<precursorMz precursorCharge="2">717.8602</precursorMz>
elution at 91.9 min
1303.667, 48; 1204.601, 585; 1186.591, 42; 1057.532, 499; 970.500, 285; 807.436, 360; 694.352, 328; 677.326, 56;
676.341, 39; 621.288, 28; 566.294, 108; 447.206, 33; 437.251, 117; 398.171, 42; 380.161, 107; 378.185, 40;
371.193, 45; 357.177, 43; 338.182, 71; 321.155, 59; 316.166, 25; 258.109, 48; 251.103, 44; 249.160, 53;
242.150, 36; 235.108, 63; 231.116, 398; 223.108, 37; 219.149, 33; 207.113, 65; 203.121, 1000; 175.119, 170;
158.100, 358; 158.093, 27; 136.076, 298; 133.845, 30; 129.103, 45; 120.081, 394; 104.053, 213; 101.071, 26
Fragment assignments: no ion series assigned
Shortlist: no reliable match

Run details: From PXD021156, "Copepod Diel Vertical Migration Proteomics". Experimental condition: organism: Pleuromamma xiphias; material: whole body (single copepod); setting: open ocean, subtropical Atlantic, plankton tow. For digestion, trypsin was used. The spectra come from Q Exactive, and fragmentation was by HCD.